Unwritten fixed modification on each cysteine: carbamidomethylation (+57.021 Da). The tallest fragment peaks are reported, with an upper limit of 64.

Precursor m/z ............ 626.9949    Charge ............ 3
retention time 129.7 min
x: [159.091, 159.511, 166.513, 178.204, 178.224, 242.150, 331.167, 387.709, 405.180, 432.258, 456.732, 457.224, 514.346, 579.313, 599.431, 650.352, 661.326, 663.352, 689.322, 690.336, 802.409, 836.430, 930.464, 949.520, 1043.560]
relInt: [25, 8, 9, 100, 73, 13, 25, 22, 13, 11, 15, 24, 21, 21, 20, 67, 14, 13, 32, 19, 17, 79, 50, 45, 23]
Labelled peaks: {"579.313": "y5", "650.352": "y6 +A", "836.430": "y7 +W", "949.520": "y8 +L", "689.322": "b6", "802.409": "b7 +I", "930.464": "b8 +Q", "1043.560": "b9 +L", "456.732": "b8-H2O 2+", "457.224": "b8-NH3 2+", "661.326": "a6", "242.150": "IQ internal", "405.180": "AFDA internal", "159.091": "immonium W"}
Matches: {"GPCRAFIQLWAFDAVK": "90%"}
Theoretical neutral mass: 1877.9611 Da; Bond coverage: 6 of 15; Observed mass: 1877.963 Da

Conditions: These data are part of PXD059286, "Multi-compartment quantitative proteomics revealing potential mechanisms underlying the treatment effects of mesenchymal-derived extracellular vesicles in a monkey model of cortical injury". Organism(s): Macaca mulatta. Experimental condition: material: depleted plasma; health: cortical injury of primary motor cortex; time: 14 days after injury (before second infusion). Proteolysis: trypsin. Fragmentation by HCD; spectra measured on Orbitrap Fusion Lumos.